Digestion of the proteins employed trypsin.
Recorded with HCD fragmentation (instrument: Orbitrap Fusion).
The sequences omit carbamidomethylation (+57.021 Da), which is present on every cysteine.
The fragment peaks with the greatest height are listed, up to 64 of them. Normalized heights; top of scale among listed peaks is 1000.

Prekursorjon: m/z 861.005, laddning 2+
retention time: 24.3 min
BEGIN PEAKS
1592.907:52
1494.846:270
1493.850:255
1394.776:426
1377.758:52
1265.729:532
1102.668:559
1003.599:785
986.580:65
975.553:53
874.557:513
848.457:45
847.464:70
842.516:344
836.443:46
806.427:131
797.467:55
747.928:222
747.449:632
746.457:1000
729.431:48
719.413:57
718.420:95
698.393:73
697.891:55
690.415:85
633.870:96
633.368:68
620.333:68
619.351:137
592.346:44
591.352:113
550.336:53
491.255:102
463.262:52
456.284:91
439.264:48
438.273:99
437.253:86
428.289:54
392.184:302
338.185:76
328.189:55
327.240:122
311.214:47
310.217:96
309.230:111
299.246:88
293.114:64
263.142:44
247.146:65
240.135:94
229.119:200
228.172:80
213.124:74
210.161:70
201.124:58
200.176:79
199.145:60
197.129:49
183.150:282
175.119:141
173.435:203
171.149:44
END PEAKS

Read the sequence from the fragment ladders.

A neutral mass of 1719.995 Da follows from the precursor at m/z 861.005 with charge 2+.

The y ladder begins at 19.018 (water plus a proton) and is read from the C-terminus:
y1 175.119: +156.101 = R
y2 338.185: +163.066 = Y
y3 437.253: +99.068 = V
y4 550.336: +113.083 = L/I
y6 746.457: +196.121 = possibly P + V
y7 874.557: +128.100 = K
y8 1003.599: +129.042 = E
y9 1102.668: +99.069 = V
y10 1265.729: +163.061 = Y
y11 1394.776: +129.047 = E
y12 1493.850: +99.074 = V
y13 1592.907: +99.057 = V
Remainder from the last y ion to MH+: 128.10 = K

b ladder from the N-terminus, baseline proton = 1.007:
b2 228.172: +227.165 = possibly K + V
b3 327.240: +99.068 = V
b4 456.284: +129.044 = E
b5 619.351: +163.067 = Y
b6 718.420: +99.069 = V
b7 847.464: +129.044 = E
b8 975.553: +128.089 = K

Sequence with mass gaps: KVVEYVEK<196.121>LVYR. I and L are not distinguished.

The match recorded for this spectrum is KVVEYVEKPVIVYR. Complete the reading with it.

Gap 196.121 -> PV (196.121)
Total: 1719.992 Da calculated, 1719.995 Da from the precursor.

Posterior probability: 0.99
Marked peaks:
y1	175.119
y2	338.185
y3	437.253
y4	550.336
y6	746.457
y7	874.557
y8	1003.599
y9	1102.668
y10	1265.729
y10^2+	633.368
y11	1394.776
y11^2+	697.891
y12	1493.850
y13	1592.907
b2	228.172
b3	327.240
b4	456.284
b5	619.351
b6	718.420
b7	847.464
b8	975.553
y6-17	729.431
y8-17	986.580
y11-17	1377.758
b2-18	210.161
b3-18	309.230
b3-17	310.217
b4-18	438.273
b4-17	439.264
b11-18^2+	633.870
a2	200.176
a3	299.246
a4	428.289
a5	591.352
int(VV-28)	171.149
int(PV)	197.129
int(VV)	199.145
int(VE-28)	201.124
int(VE)	229.119
int(YV)	263.142
int(EY)	293.114
int(VVE)	328.189
int(VEY)	392.184
int(VVEY)	491.255
y11^2+ isotope	698.393
y12 isotope	1494.846